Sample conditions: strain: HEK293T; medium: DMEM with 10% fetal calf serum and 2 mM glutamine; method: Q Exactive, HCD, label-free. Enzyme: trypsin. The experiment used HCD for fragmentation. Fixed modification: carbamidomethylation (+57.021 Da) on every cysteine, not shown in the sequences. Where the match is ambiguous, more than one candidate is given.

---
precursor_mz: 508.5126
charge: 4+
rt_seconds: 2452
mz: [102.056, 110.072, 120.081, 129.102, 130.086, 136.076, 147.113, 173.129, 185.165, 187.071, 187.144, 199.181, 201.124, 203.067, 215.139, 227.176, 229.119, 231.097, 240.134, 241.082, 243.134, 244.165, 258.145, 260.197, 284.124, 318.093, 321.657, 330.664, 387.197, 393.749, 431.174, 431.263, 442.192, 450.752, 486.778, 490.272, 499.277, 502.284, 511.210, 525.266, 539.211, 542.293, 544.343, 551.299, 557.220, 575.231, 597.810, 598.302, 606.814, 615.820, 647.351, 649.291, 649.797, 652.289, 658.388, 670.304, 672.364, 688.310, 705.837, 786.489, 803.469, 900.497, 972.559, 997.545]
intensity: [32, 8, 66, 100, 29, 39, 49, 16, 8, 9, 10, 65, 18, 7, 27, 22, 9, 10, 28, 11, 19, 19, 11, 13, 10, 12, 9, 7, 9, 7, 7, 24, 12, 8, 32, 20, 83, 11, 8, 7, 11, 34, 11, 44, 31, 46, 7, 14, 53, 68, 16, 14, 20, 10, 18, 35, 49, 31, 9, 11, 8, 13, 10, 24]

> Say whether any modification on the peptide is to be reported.
Modifications to report: none.

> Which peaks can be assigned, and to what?
147.113  y1 +K
260.197  y2 +I
431.263  y4 +GN
544.343  y5 +L
658.388  y6 +N
786.489  y7 +K
393.749  y7++
486.778  y9++ +GE
551.299  y10++ +E
615.820  y11++ +E
672.364  y12++ +L
258.145  b2 +EK
575.231  b5 +SDD
688.310  b6 +I
129.102  y1-H2O
130.086  y1-NH3
542.293  y10-H2O++
606.814  y11-H2O++
240.134  b2-H2O
442.192  b4-H2O
557.220  b5-H2O
670.304  b6-H2O
102.056  a1
187.071  internal EG
199.181  internal IL-CO
201.124  internal DI-CO
203.067  internal SD
215.139  internal LE-CO
227.176  internal IL
229.119  internal DI
243.134  internal LE
318.093  internal SDD
431.174  internal SDDI

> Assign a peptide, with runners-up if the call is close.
{"EKSDDILEEGEKNLGNIK": 0.99}

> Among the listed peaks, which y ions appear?
y1, y2, y4, y5, y6, y7, y9, y10, y11 and y12.

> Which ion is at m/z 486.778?
The ion y9++ accounts for m/z 486.778: the last 9 residues (GEKNLGNIK), charge 2+.

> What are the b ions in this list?
b2, b5 and b6.

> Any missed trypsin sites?
Missed cleavage count: 2; located after K2 and K12.